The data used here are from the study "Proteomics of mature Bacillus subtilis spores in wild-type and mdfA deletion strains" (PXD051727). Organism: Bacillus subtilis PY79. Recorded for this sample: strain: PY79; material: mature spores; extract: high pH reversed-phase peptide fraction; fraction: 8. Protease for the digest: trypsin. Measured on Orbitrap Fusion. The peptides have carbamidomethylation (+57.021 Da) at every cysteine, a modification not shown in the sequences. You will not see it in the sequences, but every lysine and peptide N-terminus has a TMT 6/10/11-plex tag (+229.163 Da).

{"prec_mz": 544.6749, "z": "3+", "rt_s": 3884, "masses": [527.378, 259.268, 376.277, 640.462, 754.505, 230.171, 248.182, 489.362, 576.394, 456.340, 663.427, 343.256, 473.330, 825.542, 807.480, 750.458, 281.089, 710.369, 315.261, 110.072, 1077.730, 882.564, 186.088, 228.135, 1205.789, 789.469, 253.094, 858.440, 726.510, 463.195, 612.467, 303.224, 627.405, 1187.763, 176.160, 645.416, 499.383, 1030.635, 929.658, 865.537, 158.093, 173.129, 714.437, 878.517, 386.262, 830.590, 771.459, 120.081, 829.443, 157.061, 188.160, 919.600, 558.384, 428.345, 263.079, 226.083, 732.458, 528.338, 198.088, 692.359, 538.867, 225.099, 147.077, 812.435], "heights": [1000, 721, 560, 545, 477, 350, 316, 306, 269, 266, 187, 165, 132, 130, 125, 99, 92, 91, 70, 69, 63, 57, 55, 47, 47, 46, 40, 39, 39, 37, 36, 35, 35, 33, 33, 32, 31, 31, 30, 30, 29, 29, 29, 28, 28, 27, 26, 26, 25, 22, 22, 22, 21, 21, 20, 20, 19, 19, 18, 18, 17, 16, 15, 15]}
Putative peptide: IIAINAGSSSLK
Probability correct: 0.99
Next best: none close
Modifications: only the fixed ones; Explained intensity: 69%; From protein: Acetate kinase (ackA, P37877); Protein positions: 4-15; Protein's organism: Bacillus subtilis; Residues the ladder does not order: none
Fragment assignments: internal-NA-CO (158.093) | internal-NA (186.088) | internal-IN (228.135) | intact tag (230.171) | a1 (315.261) | b1 (343.256) | y1 (376.277) | a2 (428.345) | b2 (456.340) | y2 (489.362) | a3 (499.383) | b3 (527.378) | y3-H2O (558.384) | y3 (576.394) | a4 (612.467) | b4 (640.462) | y4-H2O (645.416) | y4 (663.427) | a5 (726.510) | y5 (750.458) | b5 (754.505) | y6-H2O (789.469) | y6 (807.480) | b6 (825.542) | b7-NH3 (865.537) | y7 (878.517) | b7 (882.564)